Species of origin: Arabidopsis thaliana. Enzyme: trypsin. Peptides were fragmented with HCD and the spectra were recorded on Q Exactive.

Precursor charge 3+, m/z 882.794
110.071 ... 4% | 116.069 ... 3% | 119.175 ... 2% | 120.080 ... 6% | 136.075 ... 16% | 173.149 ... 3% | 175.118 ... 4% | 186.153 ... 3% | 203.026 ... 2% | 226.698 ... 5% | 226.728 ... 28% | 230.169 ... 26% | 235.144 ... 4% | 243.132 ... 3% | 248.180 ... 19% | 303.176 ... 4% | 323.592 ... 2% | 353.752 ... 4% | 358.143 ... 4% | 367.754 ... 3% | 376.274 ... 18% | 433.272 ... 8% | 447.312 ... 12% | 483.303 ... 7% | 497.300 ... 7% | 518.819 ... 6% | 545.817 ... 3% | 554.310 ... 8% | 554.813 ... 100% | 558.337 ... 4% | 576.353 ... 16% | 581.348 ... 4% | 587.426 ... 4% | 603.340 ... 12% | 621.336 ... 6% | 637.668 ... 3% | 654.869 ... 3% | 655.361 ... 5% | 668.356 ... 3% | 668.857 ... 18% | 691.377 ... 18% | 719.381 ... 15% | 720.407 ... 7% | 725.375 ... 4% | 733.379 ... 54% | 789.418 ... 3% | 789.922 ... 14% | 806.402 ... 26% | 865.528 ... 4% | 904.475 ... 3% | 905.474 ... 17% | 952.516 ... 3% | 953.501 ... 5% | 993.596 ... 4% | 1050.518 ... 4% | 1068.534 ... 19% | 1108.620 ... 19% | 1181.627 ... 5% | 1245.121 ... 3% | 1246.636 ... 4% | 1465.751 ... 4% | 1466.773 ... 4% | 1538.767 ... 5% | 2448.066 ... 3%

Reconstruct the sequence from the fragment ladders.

The precursor's neutral mass is 2645.360 Da, given m/z 882.794 and charge 3+.

From the C-terminus, the y series, with water plus one proton (19.018) as its origin:
y1 376.274: +357.256 = K(+229.16)
y2 447.312: +71.038 = A
y3 576.353: +129.041 = E
y4 691.377: +115.024 = D
y5 806.402: +115.025 = D
y6 905.474: +99.072 = V
y7 1068.534: +163.060 = Y
y8 1181.627: +113.093 = L/I
y? 1538.767: +357.140 = a gap of unknown composition
What is left from the last y ion to MH+: 1107.60 = a gap of unknown composition

The b ladder begins at 1.007 (a proton) and is read from the N-terminus:
b1 587.426: +586.419 = K(+229.16) with the terminal +229.16
b3 865.528: +278.102 = possibly D + Y, or F + M
b4 993.596: +128.068 = Q
b5 1108.620: +115.024 = D
b? 1465.751: +357.131 = a gap of unknown composition

These singly charged ions give only part of the sequence: [+229.1629]-K[+229.1629]<278.102>QD<357.131>LYVDDEAK[+229.1629]. L is written for L/I.

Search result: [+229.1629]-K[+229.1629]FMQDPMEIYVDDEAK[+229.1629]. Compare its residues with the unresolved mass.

278.102 = FM (calculated 278.109)
357.131 = PME (calculated 357.136)
Calculated mass 2645.369 Da; observed 2645.360 Da.

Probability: 0.99
Peaks accounted for: 120.080 is imm F, 136.075 is imm Y, 230.169 is intact tag, 243.132 is internal EI, 358.143 is internal PME, 367.754 is b2^2, 376.274 is y1, 433.272 is b3^2, 447.312 is y2, 497.300 is b4^2, 554.813 is b5^2, 558.337 is y3-H2O, 576.353 is y3, 587.426 is b1, 603.340 is b6^2, 668.857 is b7^2, 691.377 is y4, 733.379 is b8^2, 789.922 is b9^2, 806.402 is y5, 865.528 is b3, 905.474 is y6, 993.596 is b4, 1050.518 is y7-H2O, 1068.534 is y7, 1108.620 is b5, 1181.627 is y8, 1465.751 is b8, 1466.773 is b8 isotope, 1538.767 is y11